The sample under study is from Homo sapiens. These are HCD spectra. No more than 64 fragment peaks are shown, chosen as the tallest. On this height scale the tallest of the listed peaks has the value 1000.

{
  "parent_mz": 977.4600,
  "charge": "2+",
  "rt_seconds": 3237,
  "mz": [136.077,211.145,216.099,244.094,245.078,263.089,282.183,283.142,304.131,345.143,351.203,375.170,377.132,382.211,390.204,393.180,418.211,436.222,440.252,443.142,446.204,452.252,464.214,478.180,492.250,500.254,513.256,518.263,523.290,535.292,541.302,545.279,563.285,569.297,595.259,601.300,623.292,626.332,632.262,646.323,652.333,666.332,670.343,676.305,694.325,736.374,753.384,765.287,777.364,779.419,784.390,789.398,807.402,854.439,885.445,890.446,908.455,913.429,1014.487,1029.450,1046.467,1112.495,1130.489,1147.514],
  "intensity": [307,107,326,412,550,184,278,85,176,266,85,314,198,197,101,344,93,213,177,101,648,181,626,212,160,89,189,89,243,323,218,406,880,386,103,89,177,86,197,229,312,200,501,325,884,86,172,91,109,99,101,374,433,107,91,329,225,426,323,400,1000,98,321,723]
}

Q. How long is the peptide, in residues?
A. 19 residues in total.

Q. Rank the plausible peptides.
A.
* AGYTAVMITPLASAETNED (very strong)

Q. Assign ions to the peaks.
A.
Imm-Y	136.077
internal PL	211.145
internal TN	216.099
internal NE	244.094
y(2)-H2O	245.078
y(2)	263.089
internal PLA	282.183
internal ETN	345.143
b(4)-H2O	375.170
y(3)	377.132
b(4)	393.180
a(5)	436.222
internal PLASA	440.252
b(5)-H2O	446.204
b(5)	464.214
y(4)	478.180
a(6)	535.292
b(6)-H2O	545.279
b(6)	563.285
internal PLASAE	569.297
a(7)	666.332
b(7)-H2O	676.305
b(7)	694.325
y(7)	765.287
a(8)	779.419
b(8)-H2O	789.398
b(8)	807.402
b(9)-H2O	890.446
b(9)	908.455
y(10)-NH3	1029.450
y(10)	1046.467
y(11)-NH3	1130.489
y(11)	1147.514

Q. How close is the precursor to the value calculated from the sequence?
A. The theoretical m/z is 977.4591, which gives an error of +0.9 ppm.

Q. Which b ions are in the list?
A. b4, b5, b6, b7, b8 and b9.

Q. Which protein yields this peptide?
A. KN motif and ankyrin repeat domain-containing protein 4 (KANK4, Q5T7N3), residues 857 to 875.

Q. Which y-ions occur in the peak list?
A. y2, y3, y4, y7, y10 and y11.